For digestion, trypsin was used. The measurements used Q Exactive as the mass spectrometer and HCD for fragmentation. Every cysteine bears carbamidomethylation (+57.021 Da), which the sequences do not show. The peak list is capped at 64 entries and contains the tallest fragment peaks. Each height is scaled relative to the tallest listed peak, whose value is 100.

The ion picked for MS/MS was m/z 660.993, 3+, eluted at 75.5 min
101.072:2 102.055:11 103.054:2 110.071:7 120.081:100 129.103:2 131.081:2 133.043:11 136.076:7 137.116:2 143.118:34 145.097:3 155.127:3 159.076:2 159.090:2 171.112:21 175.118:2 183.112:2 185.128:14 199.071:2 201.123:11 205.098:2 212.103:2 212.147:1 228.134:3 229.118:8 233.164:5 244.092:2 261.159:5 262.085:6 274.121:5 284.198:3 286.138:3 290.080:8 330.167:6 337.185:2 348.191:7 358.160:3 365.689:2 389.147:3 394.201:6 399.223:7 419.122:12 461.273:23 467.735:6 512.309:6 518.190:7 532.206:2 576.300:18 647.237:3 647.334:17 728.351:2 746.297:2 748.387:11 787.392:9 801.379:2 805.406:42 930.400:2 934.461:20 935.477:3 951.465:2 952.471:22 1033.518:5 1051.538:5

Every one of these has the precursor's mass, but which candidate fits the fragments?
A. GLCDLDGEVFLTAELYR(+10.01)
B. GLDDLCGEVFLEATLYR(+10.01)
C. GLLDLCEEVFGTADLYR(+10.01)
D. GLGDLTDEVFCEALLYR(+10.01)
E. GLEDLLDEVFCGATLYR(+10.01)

C fits best. b and y ions matched in the spectrum: 4 for A, 5 for B, 14 for C, 7 for D and 4 for E.

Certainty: 99%
Annotation: 102.055 (Imm-E) | 120.081 (Imm-F) | 131.081 (int. GT-28) | 133.043 (Imm-C(cam)) | 136.076 (Imm-Y) | 143.118 (a2) | 159.076 (int. GT) | 171.112 (b2) | 185.128 (y1) | 201.123 (int. LD-28) | 205.098 (int. FG) | 229.118 (int. LD) | 262.085 (int. CE-28) | 274.121 (int. LC) | 284.198 (b3) | 290.080 (int. CE) | 348.191 (y2) | 358.160 (int. EEV) | 365.689 (y6-18^2) | 389.147 (int. DLC) | 394.201 (y7-18^2) | 399.223 (b4) | 419.122 (int. CEE) | 461.273 (y3) | 467.735 (y8-18^2) | 512.309 (b5) | 518.190 (int. DLCE) | 532.206 (int. LCEE) | 576.300 (y4) | 647.334 (y5) | 748.387 (y6) | 787.392 (y7-18) | 801.379 (b7) | 805.406 (y7) | 934.461 (y8-18) | 952.471 (y8) | 1033.518 (y9-18) | 1051.538 (y9)